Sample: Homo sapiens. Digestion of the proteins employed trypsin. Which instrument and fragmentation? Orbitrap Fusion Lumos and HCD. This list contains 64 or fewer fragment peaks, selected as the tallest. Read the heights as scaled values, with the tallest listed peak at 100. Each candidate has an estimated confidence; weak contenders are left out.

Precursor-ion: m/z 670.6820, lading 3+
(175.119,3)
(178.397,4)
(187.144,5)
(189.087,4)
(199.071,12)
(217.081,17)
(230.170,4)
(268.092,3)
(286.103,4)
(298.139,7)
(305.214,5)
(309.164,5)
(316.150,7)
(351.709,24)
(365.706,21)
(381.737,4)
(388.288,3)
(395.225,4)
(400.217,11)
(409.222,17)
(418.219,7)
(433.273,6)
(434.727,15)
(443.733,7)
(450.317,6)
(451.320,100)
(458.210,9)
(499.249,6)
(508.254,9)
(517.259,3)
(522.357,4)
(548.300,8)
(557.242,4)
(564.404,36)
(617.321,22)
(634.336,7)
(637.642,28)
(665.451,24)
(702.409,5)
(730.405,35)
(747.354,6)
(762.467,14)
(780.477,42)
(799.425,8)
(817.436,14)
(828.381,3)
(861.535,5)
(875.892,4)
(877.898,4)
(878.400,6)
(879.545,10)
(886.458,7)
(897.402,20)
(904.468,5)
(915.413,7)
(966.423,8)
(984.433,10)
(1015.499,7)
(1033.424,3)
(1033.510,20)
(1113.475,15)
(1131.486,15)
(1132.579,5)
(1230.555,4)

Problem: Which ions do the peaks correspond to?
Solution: 451.320 [y1], 564.404 [y2], 665.451 [y3], 780.477 [y4], 879.545 [y5], 433.273 [b1], 548.300 [b2], 828.381 [b4], 915.413 [b5], 1131.486 [b7], 1230.555 [b8], 762.467 [y4-H2O], 381.737 [y4-H2O++], 861.535 [y5-H2O], 617.321 [b3-H3PO4], 730.405 [b4-H3PO4], 817.436 [b5-H3PO4], 897.402 [b5-H2O], 904.468 [b6-H3PO4], 984.433 [b6-H2O], 1033.510 [b7-H3PO4], 1113.475 [b7-H2O], 1132.579 [b8-H3PO4], 189.087 [internal SE-CO], 199.071 [internal SE-H2O], 217.081 [internal SE], 298.139 [internal SEV-H2O], 316.150 [internal SEV], 305.214 [cleaved tag]

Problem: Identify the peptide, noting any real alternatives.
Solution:
#1 [TMTpro]-QDS[Phospho]LSSEVDTLK[TMTpro] | 0.99

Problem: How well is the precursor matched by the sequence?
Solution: We calculate m/z 670.6811, so the error is +1.3 ppm.

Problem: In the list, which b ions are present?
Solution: b1, b2, b4, b5, b7 and b8.